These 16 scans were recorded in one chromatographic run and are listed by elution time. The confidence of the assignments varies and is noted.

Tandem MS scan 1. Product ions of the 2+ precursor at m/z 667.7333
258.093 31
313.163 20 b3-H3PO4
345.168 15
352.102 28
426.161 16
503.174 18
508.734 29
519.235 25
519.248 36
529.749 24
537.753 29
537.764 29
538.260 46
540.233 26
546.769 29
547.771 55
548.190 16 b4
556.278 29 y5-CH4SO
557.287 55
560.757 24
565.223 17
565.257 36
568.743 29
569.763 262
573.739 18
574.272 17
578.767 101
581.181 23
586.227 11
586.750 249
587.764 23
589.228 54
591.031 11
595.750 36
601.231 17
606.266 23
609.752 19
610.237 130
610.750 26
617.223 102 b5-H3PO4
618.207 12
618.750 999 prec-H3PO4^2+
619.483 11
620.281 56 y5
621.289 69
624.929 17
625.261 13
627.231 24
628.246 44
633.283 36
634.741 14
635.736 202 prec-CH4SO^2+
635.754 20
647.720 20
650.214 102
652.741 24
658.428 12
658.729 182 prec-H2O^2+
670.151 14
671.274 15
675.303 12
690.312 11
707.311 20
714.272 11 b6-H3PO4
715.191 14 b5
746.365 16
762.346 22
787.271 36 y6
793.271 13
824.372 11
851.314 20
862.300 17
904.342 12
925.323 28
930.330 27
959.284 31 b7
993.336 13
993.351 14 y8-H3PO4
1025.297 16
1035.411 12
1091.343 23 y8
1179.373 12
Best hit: SRS(ph)HS(ph)PM(ox)SNR
Probability correct: 90%
Alternative assignments: S(ph)RSHS(ph)PM(ox)SNR [10%]
Theoretical neutral mass: 1333.4636 Da
Matched intensity: 43%
Source protein: Transformer-2 protein homolog alpha (TRA2A, Q13595)
Neutral mass: 1333.452 Da

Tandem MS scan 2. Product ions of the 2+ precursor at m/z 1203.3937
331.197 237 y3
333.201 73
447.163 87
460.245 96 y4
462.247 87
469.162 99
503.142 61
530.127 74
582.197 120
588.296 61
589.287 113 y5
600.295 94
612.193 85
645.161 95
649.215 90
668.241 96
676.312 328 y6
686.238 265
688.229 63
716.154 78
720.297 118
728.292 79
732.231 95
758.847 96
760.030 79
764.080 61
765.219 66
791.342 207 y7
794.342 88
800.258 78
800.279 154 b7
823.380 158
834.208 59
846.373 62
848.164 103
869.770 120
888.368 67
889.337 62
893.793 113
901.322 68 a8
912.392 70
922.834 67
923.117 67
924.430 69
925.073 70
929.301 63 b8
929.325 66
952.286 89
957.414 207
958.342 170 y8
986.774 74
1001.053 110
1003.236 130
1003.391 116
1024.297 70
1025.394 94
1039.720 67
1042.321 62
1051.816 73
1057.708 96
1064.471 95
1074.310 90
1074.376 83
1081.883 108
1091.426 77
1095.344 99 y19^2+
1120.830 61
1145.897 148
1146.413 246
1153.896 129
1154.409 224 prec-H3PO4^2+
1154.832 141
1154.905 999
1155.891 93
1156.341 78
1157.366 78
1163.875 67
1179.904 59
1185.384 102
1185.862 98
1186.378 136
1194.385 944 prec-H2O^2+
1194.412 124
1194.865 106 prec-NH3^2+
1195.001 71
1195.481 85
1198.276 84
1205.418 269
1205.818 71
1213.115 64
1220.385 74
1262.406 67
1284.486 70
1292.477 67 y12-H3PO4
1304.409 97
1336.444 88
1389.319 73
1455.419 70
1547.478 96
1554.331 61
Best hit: ESEHDSDESSDDDS(ph)DSEEPSK
Probability correct: 75%
Alternative assignments: ESEHDSDESS(ph)DDDSDSEEPSK [15%]; ESEHDSDES(ph)SDDDSDSEEPSK [5%]
Source protein: Receptor-type tyrosine-protein phosphatase C (PTPRC, P08575)
Neutral mass: 2404.773 Da

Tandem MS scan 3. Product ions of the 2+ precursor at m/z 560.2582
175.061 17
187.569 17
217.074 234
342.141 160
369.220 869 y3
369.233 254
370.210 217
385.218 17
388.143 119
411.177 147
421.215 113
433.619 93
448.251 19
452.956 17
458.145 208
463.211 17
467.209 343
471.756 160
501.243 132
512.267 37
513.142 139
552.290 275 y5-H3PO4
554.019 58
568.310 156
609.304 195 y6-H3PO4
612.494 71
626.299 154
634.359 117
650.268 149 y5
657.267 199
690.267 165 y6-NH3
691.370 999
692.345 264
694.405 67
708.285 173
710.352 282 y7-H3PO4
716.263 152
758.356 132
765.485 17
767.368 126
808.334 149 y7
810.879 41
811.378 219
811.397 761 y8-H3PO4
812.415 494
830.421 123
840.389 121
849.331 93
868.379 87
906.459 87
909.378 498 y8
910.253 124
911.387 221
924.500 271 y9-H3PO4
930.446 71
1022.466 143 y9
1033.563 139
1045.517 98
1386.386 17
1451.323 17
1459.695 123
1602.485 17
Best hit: PITTGNS(ph)PPR
Probability correct: 90%
Theoretical neutral mass: 1118.5121 Da
Matched intensity: 34%
Neutral mass: 1118.502 Da

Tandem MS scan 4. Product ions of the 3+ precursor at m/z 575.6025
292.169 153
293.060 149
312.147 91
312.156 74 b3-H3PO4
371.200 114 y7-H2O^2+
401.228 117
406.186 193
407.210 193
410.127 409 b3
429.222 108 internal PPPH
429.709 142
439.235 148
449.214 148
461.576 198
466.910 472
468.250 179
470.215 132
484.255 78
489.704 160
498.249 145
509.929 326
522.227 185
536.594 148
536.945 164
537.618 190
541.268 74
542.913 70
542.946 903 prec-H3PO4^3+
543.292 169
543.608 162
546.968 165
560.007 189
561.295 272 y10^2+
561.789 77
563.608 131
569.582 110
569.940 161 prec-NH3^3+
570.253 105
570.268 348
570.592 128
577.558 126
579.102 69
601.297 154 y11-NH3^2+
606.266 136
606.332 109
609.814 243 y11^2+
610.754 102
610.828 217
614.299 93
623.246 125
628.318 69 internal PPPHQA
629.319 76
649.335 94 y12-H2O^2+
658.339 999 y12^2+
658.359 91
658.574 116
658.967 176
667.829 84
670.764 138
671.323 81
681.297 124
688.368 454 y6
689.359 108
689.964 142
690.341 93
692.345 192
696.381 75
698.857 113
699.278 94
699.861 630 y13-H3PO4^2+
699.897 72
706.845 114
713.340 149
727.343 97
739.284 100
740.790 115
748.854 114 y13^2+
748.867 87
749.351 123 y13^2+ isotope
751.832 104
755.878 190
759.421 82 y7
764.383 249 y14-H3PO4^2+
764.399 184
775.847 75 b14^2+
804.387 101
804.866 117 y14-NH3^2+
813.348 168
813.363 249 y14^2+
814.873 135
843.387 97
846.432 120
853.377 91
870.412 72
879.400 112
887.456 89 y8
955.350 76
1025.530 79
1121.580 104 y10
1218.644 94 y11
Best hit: VET(ph)PPPHQAGTQLNR
Probability correct: 99%
Theoretical neutral mass: 1723.8043 Da
Matched intensity: 37%
Source protein: Trinucleotide repeat-containing gene 6C protein (TNRC6C, Q9HCJ0)
Neutral mass: 1723.786 Da

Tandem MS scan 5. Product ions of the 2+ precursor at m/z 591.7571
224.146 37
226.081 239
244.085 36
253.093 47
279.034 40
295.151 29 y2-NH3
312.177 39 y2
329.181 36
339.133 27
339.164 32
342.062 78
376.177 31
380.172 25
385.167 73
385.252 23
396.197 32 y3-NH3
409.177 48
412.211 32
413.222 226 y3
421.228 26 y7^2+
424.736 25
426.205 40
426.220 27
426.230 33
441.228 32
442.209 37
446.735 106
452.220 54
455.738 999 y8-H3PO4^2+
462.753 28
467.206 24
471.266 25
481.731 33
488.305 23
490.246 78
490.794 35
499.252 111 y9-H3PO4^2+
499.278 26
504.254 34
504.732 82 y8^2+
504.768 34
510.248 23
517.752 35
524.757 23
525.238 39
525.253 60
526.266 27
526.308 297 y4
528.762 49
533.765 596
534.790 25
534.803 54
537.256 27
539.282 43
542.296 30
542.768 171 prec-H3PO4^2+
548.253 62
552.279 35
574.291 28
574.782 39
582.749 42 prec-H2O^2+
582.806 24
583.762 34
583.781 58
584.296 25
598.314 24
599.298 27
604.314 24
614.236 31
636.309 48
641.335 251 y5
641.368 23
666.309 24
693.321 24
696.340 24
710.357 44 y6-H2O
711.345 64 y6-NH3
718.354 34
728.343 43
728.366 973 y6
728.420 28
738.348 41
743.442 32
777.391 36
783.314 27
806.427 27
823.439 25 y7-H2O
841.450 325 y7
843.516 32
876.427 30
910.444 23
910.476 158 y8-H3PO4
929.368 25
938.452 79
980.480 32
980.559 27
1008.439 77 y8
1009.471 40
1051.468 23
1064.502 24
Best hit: SSS(ph)LSDLTHR
Probability correct: 99%
Theoretical neutral mass: 1181.5078 Da
Matched intensity: 52%
Source protein: Early estrogen-induced gene 1 protein (EEIG1, Q5T9C2)
Neutral mass: 1181.500 Da

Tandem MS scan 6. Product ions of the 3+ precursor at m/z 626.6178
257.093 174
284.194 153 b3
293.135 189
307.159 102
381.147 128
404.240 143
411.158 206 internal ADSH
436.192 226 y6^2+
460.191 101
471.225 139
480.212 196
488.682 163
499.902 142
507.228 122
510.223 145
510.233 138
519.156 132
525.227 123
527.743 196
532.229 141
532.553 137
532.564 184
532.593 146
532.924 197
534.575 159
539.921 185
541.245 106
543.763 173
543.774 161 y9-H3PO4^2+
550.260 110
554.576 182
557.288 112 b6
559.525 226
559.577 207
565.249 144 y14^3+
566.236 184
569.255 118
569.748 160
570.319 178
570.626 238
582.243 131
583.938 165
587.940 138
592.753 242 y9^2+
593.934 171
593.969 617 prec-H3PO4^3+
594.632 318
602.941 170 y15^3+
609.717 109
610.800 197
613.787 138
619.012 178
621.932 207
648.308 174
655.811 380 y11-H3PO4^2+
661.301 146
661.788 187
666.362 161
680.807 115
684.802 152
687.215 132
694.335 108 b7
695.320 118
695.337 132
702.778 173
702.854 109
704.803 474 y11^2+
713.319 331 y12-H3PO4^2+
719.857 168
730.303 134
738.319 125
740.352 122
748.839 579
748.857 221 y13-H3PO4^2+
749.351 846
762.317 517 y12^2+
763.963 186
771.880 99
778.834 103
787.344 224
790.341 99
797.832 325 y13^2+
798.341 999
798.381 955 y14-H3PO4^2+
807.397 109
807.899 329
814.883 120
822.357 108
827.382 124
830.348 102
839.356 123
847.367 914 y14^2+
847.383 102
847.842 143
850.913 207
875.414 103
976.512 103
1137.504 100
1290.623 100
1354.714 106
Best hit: ALVADSHPESERIS(ph)MR
Probability correct: 55%
Alternative assignments: ALVADSHPES(ph)ERISMR [35%]
Source protein: Spectrin beta chain, non-erythrocytic 1 (SPTBN1, Q01082)
Neutral mass: 1876.832 Da

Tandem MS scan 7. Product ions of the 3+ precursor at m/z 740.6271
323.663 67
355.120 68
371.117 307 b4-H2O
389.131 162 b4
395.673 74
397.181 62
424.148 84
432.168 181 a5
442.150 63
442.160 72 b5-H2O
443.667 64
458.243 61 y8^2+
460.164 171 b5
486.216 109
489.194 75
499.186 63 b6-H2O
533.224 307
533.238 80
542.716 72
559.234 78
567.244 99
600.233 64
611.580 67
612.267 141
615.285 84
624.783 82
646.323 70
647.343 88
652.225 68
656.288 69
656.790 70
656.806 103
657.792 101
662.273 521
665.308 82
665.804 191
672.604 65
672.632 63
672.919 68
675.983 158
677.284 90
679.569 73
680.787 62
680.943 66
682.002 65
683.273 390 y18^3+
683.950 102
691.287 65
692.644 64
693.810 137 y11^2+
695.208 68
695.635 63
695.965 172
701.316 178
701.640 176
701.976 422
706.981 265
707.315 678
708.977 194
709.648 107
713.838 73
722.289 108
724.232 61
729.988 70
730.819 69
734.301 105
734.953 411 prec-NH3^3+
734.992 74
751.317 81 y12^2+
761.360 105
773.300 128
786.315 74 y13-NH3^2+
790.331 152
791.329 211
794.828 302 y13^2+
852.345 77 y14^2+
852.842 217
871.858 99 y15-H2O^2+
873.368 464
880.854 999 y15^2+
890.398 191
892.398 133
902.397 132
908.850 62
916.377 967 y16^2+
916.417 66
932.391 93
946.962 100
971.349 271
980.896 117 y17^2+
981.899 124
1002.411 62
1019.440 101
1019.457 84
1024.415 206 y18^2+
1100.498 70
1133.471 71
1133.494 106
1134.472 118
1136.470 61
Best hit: GDSEAGDSDY(ph)DLGRDSPIDR
Probability correct: 75%
Alternative assignments: GDSEAGDSDYDLGRDS(ph)PIDR [15%]
Source protein: Protocadherin-18 (PCDH18, Q9HCL0)
Neutral mass: 2218.859 Da

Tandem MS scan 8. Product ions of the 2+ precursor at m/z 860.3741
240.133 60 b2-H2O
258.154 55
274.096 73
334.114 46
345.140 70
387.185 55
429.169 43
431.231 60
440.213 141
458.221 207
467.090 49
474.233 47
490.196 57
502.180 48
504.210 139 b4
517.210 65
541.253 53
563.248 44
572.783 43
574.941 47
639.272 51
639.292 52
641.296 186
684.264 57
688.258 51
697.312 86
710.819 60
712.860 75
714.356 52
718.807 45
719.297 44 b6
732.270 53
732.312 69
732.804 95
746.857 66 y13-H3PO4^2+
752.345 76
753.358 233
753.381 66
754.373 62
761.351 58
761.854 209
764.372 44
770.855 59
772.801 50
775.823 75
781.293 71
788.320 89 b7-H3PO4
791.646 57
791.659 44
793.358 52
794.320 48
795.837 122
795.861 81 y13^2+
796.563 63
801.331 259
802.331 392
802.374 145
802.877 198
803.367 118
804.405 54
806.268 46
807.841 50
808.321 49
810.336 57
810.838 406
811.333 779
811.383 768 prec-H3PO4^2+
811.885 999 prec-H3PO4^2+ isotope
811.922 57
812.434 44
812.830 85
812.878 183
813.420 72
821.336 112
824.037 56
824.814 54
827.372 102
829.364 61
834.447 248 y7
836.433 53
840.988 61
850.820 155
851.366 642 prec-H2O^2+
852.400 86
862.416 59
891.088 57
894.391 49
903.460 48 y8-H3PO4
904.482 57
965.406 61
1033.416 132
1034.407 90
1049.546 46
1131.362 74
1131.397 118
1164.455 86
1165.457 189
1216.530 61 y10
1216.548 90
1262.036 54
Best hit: EKDMSQS(ph)PTSNFIR
Probability correct: 80%
Alternative assignments: EKDMS(ph)QSPTSNFIR [5%]
Source protein: Dedicator of cytokinesis protein 10 (DOCK10, Q96BY6)
Neutral mass: 1718.734 Da

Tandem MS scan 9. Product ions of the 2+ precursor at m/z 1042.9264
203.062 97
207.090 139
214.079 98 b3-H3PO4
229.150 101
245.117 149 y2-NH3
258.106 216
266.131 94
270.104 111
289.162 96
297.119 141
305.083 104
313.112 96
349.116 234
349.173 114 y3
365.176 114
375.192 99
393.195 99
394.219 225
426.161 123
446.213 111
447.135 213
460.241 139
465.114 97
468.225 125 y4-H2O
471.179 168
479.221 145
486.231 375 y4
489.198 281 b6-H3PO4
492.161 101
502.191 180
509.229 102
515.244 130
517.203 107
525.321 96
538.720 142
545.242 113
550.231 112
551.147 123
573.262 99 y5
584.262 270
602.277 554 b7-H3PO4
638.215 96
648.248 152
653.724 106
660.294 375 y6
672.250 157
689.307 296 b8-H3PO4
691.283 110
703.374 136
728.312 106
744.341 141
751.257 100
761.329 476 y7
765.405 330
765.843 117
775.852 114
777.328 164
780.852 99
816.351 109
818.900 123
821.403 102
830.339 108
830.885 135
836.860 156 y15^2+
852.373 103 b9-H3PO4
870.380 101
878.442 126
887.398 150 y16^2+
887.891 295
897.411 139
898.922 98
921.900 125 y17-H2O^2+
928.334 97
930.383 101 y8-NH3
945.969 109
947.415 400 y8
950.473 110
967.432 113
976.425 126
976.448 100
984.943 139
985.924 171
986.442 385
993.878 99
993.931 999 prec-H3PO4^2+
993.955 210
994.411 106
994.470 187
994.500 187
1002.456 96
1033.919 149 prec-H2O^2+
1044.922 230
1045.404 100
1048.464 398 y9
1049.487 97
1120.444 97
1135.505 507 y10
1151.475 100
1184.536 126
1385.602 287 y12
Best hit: S(ph)GSTSSLSYSTWTSSHSDK
Probability correct: 65%
Alternative assignments: SGS(ph)TSSLSYSTWTSSHSDK [30%]
Source protein: Microtubule-associated tumor suppressor 1 (MTUS1, Q9ULD2)
Neutral mass: 2083.838 Da

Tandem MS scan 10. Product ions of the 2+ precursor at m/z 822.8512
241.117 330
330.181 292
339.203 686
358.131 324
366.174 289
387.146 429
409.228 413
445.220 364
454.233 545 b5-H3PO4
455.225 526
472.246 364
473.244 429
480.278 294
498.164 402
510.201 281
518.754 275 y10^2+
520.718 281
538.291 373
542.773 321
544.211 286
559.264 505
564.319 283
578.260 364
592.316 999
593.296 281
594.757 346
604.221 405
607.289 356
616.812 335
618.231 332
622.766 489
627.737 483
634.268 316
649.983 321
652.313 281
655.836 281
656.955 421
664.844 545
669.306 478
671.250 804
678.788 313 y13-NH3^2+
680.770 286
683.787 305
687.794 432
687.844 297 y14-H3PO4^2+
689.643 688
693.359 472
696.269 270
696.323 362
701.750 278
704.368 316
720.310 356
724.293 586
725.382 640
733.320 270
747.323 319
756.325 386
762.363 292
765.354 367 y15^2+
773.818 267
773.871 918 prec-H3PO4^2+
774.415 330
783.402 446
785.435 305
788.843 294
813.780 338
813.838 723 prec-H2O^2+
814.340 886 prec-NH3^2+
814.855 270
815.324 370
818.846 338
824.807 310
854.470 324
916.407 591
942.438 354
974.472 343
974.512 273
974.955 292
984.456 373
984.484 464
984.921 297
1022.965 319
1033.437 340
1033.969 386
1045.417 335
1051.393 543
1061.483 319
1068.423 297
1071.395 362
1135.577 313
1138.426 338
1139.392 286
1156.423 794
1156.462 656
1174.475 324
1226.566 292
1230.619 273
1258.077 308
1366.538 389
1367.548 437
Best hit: DGVS(ph)LGAVSSTEEASR
Probability correct: 45%
Alternative assignments: DGVSLGAVSSTEEAS(ph)R [25%]; DGVSLGAVS(ph)STEEASR [10%]
Source protein: Small integral membrane protein 1 (SMIM1, B2RUZ4)
Neutral mass: 1643.688 Da

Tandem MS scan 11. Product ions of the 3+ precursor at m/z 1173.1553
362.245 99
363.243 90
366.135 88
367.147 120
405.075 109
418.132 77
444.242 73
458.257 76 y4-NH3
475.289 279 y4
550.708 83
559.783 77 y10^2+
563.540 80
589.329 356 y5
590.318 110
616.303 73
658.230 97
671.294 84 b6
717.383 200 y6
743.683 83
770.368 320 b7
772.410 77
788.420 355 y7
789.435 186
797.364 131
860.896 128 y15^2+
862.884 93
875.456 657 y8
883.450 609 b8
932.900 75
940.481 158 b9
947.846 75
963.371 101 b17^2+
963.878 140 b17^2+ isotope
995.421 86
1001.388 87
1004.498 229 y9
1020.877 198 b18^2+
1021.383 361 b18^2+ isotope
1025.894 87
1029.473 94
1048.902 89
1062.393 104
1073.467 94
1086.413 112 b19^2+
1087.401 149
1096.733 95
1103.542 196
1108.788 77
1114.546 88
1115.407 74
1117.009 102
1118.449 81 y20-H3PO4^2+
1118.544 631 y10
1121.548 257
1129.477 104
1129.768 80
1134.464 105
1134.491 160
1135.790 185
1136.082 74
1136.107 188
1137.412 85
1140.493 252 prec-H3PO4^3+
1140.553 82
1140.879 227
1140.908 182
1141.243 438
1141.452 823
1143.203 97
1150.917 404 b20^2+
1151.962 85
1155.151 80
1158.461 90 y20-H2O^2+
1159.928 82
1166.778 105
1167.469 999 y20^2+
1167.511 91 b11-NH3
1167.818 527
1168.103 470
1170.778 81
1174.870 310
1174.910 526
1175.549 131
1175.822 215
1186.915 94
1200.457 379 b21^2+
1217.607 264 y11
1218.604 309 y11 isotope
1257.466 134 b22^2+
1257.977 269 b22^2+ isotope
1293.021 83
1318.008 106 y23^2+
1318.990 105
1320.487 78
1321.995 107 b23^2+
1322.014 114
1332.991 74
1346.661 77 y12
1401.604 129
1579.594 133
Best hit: KPDSENVLGEDES(ph)SDDQDMEVNESAQNNLTK
Probability correct: 60%
Alternative assignments: KPDSENVLGEDESS(ph)DDQDMEVNESAQNNLTK [40%]
Source protein: UNC93-like protein MFSD11 (MFSD11, O43934)
Neutral mass: 3516.444 Da

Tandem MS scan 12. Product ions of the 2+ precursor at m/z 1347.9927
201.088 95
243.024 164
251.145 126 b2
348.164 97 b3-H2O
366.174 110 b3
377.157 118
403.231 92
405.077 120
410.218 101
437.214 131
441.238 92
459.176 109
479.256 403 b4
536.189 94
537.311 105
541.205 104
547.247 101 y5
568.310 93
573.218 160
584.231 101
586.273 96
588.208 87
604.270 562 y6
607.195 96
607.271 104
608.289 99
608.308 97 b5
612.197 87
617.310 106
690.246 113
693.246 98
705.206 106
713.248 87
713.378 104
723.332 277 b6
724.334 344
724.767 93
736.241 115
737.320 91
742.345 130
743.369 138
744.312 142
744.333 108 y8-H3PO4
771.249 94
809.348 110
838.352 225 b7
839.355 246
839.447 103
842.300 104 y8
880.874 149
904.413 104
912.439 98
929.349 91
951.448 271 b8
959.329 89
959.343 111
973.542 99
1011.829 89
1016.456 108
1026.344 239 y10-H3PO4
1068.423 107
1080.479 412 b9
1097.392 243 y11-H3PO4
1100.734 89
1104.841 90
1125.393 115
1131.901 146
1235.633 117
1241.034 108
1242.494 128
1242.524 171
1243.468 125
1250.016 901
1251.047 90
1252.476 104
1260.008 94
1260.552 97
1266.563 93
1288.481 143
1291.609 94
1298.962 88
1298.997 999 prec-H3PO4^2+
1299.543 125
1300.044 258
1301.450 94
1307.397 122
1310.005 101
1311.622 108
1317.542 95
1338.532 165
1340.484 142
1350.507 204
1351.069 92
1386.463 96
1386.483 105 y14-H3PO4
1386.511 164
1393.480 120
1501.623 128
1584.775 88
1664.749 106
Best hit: IHDLEDDLEMSSDAS(ph)DAS(ph)GEEGGR
Probability correct: 98%
Theoretical neutral mass: 2693.9677 Da
Matched intensity: 30%
Source protein: General transcription factor IIF subunit 1 (GTF2F1, P35269)
Neutral mass: 2693.971 Da

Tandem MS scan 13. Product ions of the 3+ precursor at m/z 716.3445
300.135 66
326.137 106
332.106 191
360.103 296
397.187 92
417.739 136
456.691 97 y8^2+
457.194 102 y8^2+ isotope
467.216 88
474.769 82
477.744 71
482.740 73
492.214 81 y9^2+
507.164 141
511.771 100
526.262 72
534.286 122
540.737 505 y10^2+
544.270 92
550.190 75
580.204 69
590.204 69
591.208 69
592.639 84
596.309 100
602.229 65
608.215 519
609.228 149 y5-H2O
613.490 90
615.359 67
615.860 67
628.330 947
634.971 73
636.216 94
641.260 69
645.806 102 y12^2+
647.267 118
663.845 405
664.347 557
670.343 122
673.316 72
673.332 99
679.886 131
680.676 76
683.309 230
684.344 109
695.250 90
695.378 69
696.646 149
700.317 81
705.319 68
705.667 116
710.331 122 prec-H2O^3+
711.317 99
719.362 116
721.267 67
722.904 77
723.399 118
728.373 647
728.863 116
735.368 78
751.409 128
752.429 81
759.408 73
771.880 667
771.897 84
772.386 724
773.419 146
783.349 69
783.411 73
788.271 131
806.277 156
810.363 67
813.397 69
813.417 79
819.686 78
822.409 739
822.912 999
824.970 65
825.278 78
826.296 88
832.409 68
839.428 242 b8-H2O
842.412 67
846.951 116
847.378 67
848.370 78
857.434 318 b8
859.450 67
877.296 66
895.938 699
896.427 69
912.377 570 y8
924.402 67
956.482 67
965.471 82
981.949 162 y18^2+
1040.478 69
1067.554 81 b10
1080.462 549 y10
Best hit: ALEQSQSLPLPAPTSTS(ph)PSR
Probability correct: 50%
Alternative assignments: ALEQSQSLPLPAPTS(ph)TSPSR [15%]; ALEQSQSLPLPAPTST(ph)SPSR [15%]; ALEQSQSLPLPAPTSTSPS(ph)R [5%]
Source protein: Guanine nucleotide exchange factor DBS (MCF2L, O15068)
Neutral mass: 2146.012 Da

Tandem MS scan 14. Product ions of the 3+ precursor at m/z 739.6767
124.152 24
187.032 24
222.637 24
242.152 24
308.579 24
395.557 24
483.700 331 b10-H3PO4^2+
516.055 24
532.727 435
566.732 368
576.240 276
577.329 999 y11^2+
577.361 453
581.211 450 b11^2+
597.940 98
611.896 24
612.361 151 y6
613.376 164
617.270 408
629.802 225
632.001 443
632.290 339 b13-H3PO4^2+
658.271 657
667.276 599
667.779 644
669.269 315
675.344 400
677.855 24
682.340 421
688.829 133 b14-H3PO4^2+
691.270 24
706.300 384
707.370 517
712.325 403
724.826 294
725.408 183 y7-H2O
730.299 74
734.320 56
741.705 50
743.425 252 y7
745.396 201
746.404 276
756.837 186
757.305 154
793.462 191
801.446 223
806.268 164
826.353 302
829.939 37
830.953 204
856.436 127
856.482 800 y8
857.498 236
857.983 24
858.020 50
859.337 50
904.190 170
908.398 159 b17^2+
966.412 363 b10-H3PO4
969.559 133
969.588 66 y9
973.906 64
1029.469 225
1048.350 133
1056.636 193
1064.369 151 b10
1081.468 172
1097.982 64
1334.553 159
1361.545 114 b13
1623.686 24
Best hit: T(ph)SNSQHGNSAPSLLMPLPGTK
Probability correct: 30%
Alternative assignments: TS(ph)NSQHGNSAPSLLMPLPGTK [25%]; TSNS(ph)QHGNSAPSLLMPLPGTK [20%]; TSNSQHGNS(ph)APSLLMPLPGTK [10%]
Source protein: Synergin gamma (SYNRG, Q9UMZ2)
Neutral mass: 2216.008 Da

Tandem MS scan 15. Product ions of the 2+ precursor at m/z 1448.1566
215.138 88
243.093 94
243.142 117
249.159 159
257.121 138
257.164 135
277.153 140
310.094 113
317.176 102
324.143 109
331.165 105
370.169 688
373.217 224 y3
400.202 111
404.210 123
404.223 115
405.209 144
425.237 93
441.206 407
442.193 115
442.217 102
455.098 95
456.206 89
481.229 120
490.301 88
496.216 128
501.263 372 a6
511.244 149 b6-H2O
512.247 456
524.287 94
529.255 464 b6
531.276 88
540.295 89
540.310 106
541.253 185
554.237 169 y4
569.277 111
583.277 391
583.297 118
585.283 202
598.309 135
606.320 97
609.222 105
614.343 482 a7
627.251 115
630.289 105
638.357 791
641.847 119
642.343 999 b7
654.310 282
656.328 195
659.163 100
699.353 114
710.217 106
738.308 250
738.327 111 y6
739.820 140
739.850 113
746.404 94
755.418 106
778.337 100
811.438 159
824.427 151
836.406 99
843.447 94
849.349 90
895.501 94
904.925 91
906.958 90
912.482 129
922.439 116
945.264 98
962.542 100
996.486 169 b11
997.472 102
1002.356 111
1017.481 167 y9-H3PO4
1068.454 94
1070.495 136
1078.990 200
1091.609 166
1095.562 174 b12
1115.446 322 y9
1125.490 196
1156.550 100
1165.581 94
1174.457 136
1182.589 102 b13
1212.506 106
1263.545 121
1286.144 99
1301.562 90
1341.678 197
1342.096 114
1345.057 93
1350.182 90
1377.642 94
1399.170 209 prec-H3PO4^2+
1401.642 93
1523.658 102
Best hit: LPSSSGLPAADVSPATAEEPLS(ph)PST(ph)PTR
Probability correct: 70%
Alternative assignments: LPSSSGLPAADVSPATAEEPLS(ph)PS(ph)TPTR [15%]
Source protein: Zinc finger ZZ-type and EF-hand domain-containing protein 1 (ZZEF1, O43149)
Neutral mass: 2894.299 Da

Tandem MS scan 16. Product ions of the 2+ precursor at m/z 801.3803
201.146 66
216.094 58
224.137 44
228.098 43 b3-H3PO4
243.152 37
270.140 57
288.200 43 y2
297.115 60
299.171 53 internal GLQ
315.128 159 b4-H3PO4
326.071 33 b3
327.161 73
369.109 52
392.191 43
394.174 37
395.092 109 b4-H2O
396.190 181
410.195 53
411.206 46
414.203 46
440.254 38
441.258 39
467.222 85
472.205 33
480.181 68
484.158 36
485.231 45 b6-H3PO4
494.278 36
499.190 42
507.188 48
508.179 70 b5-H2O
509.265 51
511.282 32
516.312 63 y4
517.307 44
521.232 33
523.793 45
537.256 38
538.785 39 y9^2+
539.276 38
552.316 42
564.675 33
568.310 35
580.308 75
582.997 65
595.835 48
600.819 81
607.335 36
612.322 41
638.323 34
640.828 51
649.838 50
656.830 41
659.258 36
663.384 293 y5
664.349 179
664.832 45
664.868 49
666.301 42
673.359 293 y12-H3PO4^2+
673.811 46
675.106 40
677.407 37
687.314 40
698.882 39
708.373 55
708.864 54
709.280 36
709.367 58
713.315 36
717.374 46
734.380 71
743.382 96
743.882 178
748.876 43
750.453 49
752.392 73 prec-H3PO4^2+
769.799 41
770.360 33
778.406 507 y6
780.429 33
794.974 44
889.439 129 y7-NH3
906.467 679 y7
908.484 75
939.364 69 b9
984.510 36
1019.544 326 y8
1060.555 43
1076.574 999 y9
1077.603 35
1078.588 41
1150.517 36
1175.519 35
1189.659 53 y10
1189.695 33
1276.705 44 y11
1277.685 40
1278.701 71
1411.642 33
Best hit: ASS(ph)SLGLQDFDLLR
Probability correct: 75%
Alternative assignments: AS(ph)SSLGLQDFDLLR [15%]; ASSS(ph)LGLQDFDLLR [5%]
Source protein: Protein kinase C iota type (PRKCI, P41743)
Neutral mass: 1600.746 Da

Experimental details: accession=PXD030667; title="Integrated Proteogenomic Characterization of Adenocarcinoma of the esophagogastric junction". Biological source: Homo sapiens. The enzyme used for digestion was trypsin. The peptides were measured on autoflex.